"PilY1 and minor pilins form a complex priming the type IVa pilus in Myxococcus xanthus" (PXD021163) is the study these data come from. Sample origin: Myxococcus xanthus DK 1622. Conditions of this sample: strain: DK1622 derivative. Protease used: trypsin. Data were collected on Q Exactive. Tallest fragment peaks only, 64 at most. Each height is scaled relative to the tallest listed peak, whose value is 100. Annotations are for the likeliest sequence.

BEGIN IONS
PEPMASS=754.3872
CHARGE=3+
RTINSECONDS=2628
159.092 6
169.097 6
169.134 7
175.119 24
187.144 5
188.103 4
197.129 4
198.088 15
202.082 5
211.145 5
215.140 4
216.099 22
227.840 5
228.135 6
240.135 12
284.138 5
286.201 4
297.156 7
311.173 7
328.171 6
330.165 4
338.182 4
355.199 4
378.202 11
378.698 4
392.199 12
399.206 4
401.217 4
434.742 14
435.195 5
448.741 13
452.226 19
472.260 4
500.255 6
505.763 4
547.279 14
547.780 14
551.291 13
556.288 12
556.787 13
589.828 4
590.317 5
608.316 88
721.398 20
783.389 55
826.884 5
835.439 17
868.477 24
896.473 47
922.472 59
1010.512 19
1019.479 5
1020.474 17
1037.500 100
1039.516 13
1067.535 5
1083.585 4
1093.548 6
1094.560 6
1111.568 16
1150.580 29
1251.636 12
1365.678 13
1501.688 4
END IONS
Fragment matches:
  1037.500 y9
  608.316 y5
  922.472 y8
  783.389 b8
  896.473 b9
  1150.580 y10
  175.119 y1
  868.477 a9
  216.099 internal NT
  721.398 y6
  1010.512 b10
  452.226 y3
  835.439 y7
  1020.474 y9-NH3
  1111.568 b11
  198.088 internal NT-H2O
  547.780 b11-NH3²⁺
  547.279 b11-H2O²⁺
  556.787 b11²⁺ iso1
  551.291 y4
  448.741 b9²⁺
  1365.678 y12
  392.199 b8²⁺
  1251.636 y11
  556.288 b11²⁺
  1094.560 b11-H2O iso1
  1093.548 b11-H2O
  500.255 b6
  228.135 internal IN
  159.092 imm. W
  202.082 internal SN
  435.195 y3-NH3
  187.144 internal TI-CO
  284.138 internal PW
  1019.479 y9-H2O
  472.260 a6
  188.103 internal NT-CO
  505.763 b10²⁺
  215.140 internal TI
  197.129 internal TI-H2O
  338.182 y2
  330.165 internal TID
  399.206 b5
Peptide: GAGGRTPWINTIDSNIGVNYR
Probability correct: 0.99
Close rivals: none close
Modifications: none | Explained intensity: 85% | Bonds covered: 15 of 20 | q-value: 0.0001 | Residues whose order the peaks leave open: G1-R5, P7-W8